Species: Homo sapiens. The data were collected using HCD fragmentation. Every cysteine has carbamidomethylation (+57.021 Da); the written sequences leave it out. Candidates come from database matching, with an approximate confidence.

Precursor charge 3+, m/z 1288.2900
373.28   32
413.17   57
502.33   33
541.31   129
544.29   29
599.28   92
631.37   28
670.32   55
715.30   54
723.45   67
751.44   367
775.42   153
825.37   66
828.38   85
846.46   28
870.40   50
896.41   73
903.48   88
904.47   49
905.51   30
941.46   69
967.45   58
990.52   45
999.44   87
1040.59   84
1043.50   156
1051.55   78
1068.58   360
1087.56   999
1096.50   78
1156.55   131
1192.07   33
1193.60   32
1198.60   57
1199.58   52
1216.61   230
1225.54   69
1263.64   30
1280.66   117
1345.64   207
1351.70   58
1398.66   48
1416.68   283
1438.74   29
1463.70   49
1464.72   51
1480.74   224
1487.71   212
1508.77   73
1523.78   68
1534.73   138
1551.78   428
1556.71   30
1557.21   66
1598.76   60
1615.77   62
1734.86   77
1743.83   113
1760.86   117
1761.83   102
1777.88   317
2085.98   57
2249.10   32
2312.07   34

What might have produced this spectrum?
(carb)-IVERPLPGYPDAEAPEPSSAGAQAAEEPSGAGSEELIK
Match confidence: 99%

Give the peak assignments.
373.28 -> y3, 413.17 -> internal PDAE, 502.33 -> y4, 541.31 -> b4, 544.29 -> y11^2, 631.37 -> y5, 723.45 -> a6, 751.44 -> b6, 775.42 -> y7, 846.46 -> y8, 903.48 -> y9, 905.51 -> b8, 990.52 -> y10, 1040.59 -> a9, 1043.50 -> y22^2, 1051.55 -> b9-NH3, 1068.58 -> b9, 1087.56 -> y11, 1156.55 -> y24^2, 1192.07 -> y25^2, 1198.60 -> y12-H2O, 1199.58 -> y12-NH3, 1216.61 -> y12, 1263.64 -> b11-NH3, 1280.66 -> b11, 1345.64 -> y13, 1351.70 -> b12, 1398.66 -> y14-H2O, 1416.68 -> y14, 1463.70 -> b13-NH3, 1480.74 -> b13, 1487.71 -> y15, 1523.78 -> a14, 1534.73 -> b14-NH3, 1551.78 -> b14, 1556.71 -> y32^2, 1557.21 -> y32^2 M+1, 1598.76 -> y16-NH3, 1615.77 -> y16, 1743.83 -> y18, 1760.86 -> b16-NH3, 1777.88 -> b16, 2085.98 -> y22, 2312.07 -> y24

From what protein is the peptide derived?
Caveolae-associated protein 1 (CAVIN1, Q6NZI2), residues 8 to 45.

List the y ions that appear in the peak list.
y3, y4, y5, y7, y8, y9, y10, y11, y12, y13, y14, y15, y16, y18, y22, y24, y25 and y32.

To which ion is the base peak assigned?
The annotation at m/z 1087.56 is y11, which stands for the last 11 residues (PSGAGSEELIK), charge 1+.

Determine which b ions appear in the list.
b4, b6, b8, b9, b11, b12, b13, b14 and b16.